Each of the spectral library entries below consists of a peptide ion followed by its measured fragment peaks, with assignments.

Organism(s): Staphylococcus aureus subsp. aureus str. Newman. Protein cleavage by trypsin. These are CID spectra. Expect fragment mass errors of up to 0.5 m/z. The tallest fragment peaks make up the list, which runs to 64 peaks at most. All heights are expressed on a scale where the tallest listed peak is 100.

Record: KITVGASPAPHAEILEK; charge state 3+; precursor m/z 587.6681
197.2(3), 343.3(4) [b3+], 360.3(4), 398.3(3),
414.4(4), 416.2(6), 420.4(9) [y7++], 425.4(5) [b4-NH3+],
442.3(5) [b4+], 468.9(35) [y8++], 473.4(3), 502.4(4) [y4+],
507.2(3), 516.3(4), 525.2(3), 530.1(8),
530.9(4), 552.8(23) [y10++], 553.4(12), 563.6(3),
565.5(7), 569.3(10), 570.3(14) [b6+], 572.4(7),
573.4(20), 575.9(12), 578.6(12), 579.3(3),
596.5(8) [y11++], 614.5(3) [y5-NH3+], 623.1(7), 630.8(7),
631.7(5), 639.6(5), 651.6(4), 657.4(7) [b7+],
660.5(65) [y13++], 672.4(4), 673.1(4), 687.2(9) [b14++],
702.5(14) [y6+], 709.9(23) [y14++], 710.6(9), 721.3(4),
743.6(7) [b15++], 751.7(15) [y15-H2O++], 759.7(12), 760.6(100) [y15++],
798.9(3), 799.6(5), 808.2(30) [b16++], 817.2(51) [y16++],
825.6(16) [b9+], 826.6(5) [b9+ isotope], 839.7(4) [y7+], 936.7(18) [y8+],
937.7(7) [y8+ isotope], 958.7(3), 959.6(5), 1044.7(3),
1104.7(21) [y10+], 1105.7(8) [y10+ isotope], 1191.8(4) [y11+], 1192.8(3) [y11+ isotope]
ID confidence: 0.99

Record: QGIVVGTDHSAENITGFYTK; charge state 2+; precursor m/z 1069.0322
381.2(5) [b4-NH3+], 411.3(7) [y3+], 452.4(4), 480.4(6) [b5-NH3+],
615.4(14) [y5+], 703.2(5), 716.3(17) [y6+], 752.5(6) [b8-H2O+],
753.5(4), 812.3(6), 821.1(33) [y15++], 829.6(5) [y7+],
870.7(28) [y16++], 890.6(6) [b9-NH3+], 920.3(21) [y17++], 936.7(6),
943.5(18) [y8+], 944.6(5) [y8+ isotope], 976.8(16) [y18++], 977.6(8),
978.6(7), 987.6(6), 995.8(4), 996.8(5),
1007.4(4), 1030.3(7), 1033.9(4), 1038.8(8),
1043.1(14), 1047.5(6) [b11-H2O+], 1048.6(5), 1051.4(100),
1052.1(88), 1060.4(56) [precursor-H2O++], 1061.0(9), 1143.6(9) [y10+],
1144.7(7) [y10+ isotope], 1176.8(5), 1177.6(14) [b12-NH3+], 1230.6(18) [y11+],
1231.6(9) [y11+ isotope], 1291.7(5) [b13-NH3+], 1367.7(23) [y12+], 1368.7(18) [y12+ isotope],
1403.7(4) [b14-H2O+], 1404.7(17) [b14-NH3+], 1405.7(8) [b14-NH3+ isotope], 1482.7(16) [y13+],
1483.8(5) [y13+ isotope], 1487.8(7), 1488.8(5), 1505.8(7) [b15-NH3+],
1506.9(5) [b15-NH3+ isotope], 1583.7(7) [y14+], 1585.0(6), 1640.7(35) [y15+],
1641.8(29) [y15+ isotope], 1709.9(15) [b17-NH3+], 1710.9(9) [b17-NH3+ isotope], 1727.8(4),
1740.1(7), 1741.0(5), 1873.0(7) [b18-NH3+], 1874.0(4) [b18-NH3+ isotope]
ID confidence: 0.99

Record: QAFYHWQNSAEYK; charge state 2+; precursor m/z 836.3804
310.2(4) [y2+], 510.3(1), 581.8(4), 597.4(1),
602.3(2), 629.3(1), 630.3(5) [b5-NH3+], 659.4(1),
663.5(3) [y10++], 673.0(3), 711.5(4) [y6+], 730.3(1),
731.7(1), 736.9(4) [y11++], 740.6(2), 754.2(3),
762.6(3), 763.5(3), 771.8(2), 772.4(2),
783.7(10), 791.1(1), 792.6(1), 799.6(1),
801.5(1), 804.7(4), 805.4(2) [a6+], 806.7(2),
809.4(2), 814.1(7), 814.9(2), 816.3(4) [b6-NH3+],
817.6(2), 818.6(16), 819.5(5), 821.0(2),
822.5(1), 827.6(100) [precursor-H2O++], 828.4(6), 839.4(1),
943.5(1), 944.4(3) [b7-NH3+], 1025.4(12) [y8+], 1026.4(1) [y8+ isotope],
1162.5(6), 1163.6(1), 1216.6(1), 1325.6(2),
1344.6(3) [b11-H2O+], 1345.6(10) [b11-NH3+], 1346.7(2) [b11-NH3+ isotope], 1362.6(2) [b11+],
1472.8(1), 1508.6(3) [b12-NH3+]
ID confidence: 0.99

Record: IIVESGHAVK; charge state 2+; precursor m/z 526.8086
199.1(19) [a2+], 227.2(16) [b2+], 228.2(2), 229.1(1),
246.2(2), 317.2(2) [y3+], 326.3(3) [b3+], 341.2(2),
342.3(2), 356.4(1), 413.7(36) [y8++], 427.3(2),
433.4(6), 439.2(2), 440.2(2), 442.2(1),
453.9(2), 455.0(5), 469.2(5), 470.4(12) [y9++],
472.8(2), 475.6(6), 476.4(1), 484.5(2),
485.3(6), 488.0(3), 491.3(2), 494.9(2),
495.9(3), 497.1(6), 498.1(2), 499.3(2),
503.3(2), 504.5(20), 505.7(5), 508.4(2),
509.2(3), 510.1(2), 511.3(6) [y5+], 514.6(1),
517.6(23) [precursor-H2O++], 518.2(14), 518.9(4), 551.2(2),
580.3(2), 598.3(17) [y6+], 599.4(2), 605.5(2),
650.4(2), 680.4(3), 682.3(7), 709.4(1),
727.3(28) [y7+], 728.4(3) [y7+ isotope], 736.5(2) [b7+], 807.4(4) [b8+],
808.4(4), 826.4(100) [y8+], 827.4(12) [y8+ isotope], 865.5(2),
879.3(2), 906.6(10) [b9+], 922.5(4) [y9-NH3+], 939.5(2) [y9+]
ID confidence: 0.99

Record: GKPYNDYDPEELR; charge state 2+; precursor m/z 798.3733
254.1(5), 261.1(3), 288.2(5) [y2+], 325.2(4),
327.1(3), 359.2(30), 417.2(3) [y3+], 439.4(4),
440.2(53), 456.1(2), 490.3(7), 525.4(6),
553.2(10), 556.3(3), 599.3(2), 624.5(5),
643.3(70) [y5+], 644.4(11) [y5+ isotope], 652.8(2), 658.7(3),
659.4(19), 675.2(4) [b6+], 697.1(7), 705.9(100) [y11++],
707.0(3), 737.4(3), 738.3(3), 745.0(2),
746.3(5), 750.2(2), 755.3(6), 756.5(6),
758.4(12) [y6+], 759.5(3) [y6+ isotope], 767.0(3), 768.4(13),
769.4(3), 780.5(22), 781.3(5), 789.2(63) [precursor-H2O++],
789.9(16), 883.5(2), 884.4(2), 917.3(7),
918.1(4), 921.4(16) [y7+], 922.5(5) [y7+ isotope], 936.5(3) [b8-NH3+],
953.4(38) [b8+], 954.4(8) [b8+ isotope], 1036.5(10) [y8+], 1037.5(4) [y8+ isotope],
1047.8(3), 1066.4(8), 1067.1(4), 1132.5(5) [y9-H2O+],
1150.5(20) [y9+], 1151.5(6), 1308.6(5) [b11+], 1313.6(5) [y10+],
1323.8(3), 1410.6(19) [y11+], 1411.6(10) [y11+ isotope], 1421.6(3) [b12+]
ID confidence: 0.99